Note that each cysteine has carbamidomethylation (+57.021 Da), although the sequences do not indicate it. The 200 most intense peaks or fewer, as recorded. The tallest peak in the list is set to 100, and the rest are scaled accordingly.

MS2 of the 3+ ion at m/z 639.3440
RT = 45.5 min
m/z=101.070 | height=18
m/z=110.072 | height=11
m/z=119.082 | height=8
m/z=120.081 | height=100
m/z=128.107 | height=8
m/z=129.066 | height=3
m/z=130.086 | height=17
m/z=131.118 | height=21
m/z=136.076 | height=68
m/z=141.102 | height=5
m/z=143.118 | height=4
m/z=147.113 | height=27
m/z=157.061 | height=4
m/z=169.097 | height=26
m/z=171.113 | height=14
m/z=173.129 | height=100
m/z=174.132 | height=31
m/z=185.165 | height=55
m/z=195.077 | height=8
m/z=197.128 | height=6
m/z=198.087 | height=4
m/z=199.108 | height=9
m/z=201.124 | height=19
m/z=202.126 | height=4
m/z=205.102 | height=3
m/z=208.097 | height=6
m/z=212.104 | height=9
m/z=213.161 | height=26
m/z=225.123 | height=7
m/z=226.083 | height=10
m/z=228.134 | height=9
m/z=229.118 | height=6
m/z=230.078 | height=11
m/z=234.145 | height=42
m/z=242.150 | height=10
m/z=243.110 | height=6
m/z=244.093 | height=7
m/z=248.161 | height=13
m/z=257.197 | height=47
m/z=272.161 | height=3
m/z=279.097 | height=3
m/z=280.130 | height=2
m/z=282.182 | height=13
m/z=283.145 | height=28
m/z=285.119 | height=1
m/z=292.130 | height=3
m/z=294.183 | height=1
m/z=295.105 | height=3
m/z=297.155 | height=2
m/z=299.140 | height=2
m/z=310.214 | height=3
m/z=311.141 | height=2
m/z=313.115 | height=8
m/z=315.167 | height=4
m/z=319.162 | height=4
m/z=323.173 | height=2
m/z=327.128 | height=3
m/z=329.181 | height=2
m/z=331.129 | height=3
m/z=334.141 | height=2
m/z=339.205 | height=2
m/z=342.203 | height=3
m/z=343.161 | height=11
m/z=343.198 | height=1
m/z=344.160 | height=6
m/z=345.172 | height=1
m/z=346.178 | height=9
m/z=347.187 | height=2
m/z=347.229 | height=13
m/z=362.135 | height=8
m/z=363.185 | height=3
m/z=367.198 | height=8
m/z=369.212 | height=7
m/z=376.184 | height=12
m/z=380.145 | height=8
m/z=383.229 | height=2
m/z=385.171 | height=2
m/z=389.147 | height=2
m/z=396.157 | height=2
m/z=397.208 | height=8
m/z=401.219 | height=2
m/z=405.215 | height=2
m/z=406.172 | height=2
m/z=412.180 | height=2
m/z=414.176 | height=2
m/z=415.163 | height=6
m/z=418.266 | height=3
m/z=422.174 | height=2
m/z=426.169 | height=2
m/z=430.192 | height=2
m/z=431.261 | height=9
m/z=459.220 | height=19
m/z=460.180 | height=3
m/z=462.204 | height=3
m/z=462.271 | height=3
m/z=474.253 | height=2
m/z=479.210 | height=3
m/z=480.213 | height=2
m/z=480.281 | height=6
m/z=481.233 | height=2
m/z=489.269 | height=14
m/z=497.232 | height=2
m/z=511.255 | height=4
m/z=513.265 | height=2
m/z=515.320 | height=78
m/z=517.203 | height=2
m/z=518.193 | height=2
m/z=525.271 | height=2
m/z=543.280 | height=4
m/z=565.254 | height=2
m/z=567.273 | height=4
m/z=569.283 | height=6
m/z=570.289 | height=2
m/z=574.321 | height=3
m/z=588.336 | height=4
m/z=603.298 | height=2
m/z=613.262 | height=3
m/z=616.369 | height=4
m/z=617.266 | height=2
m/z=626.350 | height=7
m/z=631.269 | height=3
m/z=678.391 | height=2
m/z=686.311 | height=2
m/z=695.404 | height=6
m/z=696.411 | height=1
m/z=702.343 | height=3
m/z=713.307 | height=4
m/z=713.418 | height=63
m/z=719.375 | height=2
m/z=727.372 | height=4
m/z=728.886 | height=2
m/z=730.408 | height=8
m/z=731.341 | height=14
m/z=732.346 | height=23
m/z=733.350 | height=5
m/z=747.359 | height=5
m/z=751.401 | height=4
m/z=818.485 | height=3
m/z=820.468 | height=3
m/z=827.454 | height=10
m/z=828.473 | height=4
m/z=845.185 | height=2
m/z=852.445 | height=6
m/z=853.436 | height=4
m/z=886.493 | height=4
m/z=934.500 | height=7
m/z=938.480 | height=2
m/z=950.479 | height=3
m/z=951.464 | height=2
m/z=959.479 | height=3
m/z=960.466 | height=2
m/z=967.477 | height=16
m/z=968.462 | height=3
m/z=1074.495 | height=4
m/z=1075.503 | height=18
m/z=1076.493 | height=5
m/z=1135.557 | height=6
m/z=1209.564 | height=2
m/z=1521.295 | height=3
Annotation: 101.070 immonium Q, 120.081 immonium F, 130.086 y1-NH3, 147.113 y1, 185.165 a2, 201.124 y4-NH3 2+, 213.161 b2, 234.145 y2, 272.161 internal-GIT, 282.182 internal-PAI, 292.130 internal-SFG, 342.203 b3, 343.161 internal-VEN, 343.198 internal-ITQ, 344.160 internal-TQN, 347.229 y3, 367.198 internal-PTPA, 369.212 internal-PAIS, 383.229 internal-TPAI, 405.215 internal-SFGI, 406.172 internal-NSFG, 418.266 y4, 430.192 internal-VENS, 480.281 internal-PTPAI, 515.320 y5, 525.271 b5-H2O, 543.280 b5, 616.369 y6, 695.404 y7-H2O, 696.411 y7-H2O isotope, 713.418 y7, 827.454 y8, 852.445 y16 2+
ID: IVENSFGITQNPTPAISK [0.99]
PTMs: none | Molecular formula: C85H138N22O28 | Theoretical neutral mass: 1915.0051 Da | Error: +2.6 ppm | Share of listed intensity explained: 38% | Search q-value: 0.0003 | Source protein: Carbon starvation protein CstA (TPE_1676, S6A0F6) | Position in protein: 21-38 | Residues the ladder does not order: I1-V2, N4-S5, F6-Q10
Apparently also in the isolation window: FYDTYVLGGDK, 2+, precursor 639.31. Ions: 311.141 b2, 319.162 y3, 376.184 y4, 426.169 b3, 489.269 y5, 588.336 y6, 751.401 y7, 967.477 y9

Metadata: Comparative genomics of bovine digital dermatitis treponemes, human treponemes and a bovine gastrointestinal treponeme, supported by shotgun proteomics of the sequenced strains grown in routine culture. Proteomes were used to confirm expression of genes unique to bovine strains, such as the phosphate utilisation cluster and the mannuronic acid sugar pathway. Recorded for this sample: organism: Treponema pedis; material: cell pellet. Protein cleavage by trypsin. The spectra were recorded on Q Exactive.